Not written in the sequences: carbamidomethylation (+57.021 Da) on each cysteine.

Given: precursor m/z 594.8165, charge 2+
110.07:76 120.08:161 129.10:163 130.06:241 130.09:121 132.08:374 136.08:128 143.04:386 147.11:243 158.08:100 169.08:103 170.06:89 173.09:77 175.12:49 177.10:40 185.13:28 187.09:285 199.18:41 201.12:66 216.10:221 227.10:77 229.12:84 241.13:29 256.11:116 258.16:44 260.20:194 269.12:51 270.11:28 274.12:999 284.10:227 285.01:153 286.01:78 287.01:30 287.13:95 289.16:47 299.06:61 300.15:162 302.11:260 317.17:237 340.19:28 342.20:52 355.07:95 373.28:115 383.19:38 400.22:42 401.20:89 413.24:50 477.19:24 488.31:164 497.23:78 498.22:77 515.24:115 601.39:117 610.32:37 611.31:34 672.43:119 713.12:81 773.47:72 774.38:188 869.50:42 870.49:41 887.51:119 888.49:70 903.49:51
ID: DWNTAIDILK, firm
Calculated mass: 1187.6186 Da | Error: -0.2 ppm | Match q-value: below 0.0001 | Residues whose order the peaks leave open: D1-W2
Annotated peaks:
m/z 274.12: a2
m/z 302.11: b2
m/z 147.11: y1
m/z 284.10: b2-H2O
m/z 260.20: y2
m/z 488.31: y4
m/z 129.10: y1-H2O
m/z 300.15: int. AID
m/z 130.09: y1-NH3
m/z 887.51: y8
m/z 672.43: y6
m/z 601.39: y5
m/z 373.28: y3
m/z 287.13: int. NTA
m/z 401.20: int. TAID
m/z 773.47: y7
m/z 342.20: int. IDI
m/z 269.12: int. NTA-H2O
m/z 413.24: int. AIDI
m/z 869.50: y8-H2O
m/z 400.22: int. NTAI
m/z 870.49: y8-NH3

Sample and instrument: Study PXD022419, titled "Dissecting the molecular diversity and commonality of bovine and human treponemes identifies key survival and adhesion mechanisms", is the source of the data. Sample conditions: material: cell pellet. The digestion used trypsin. Which instrument? Q Exactive.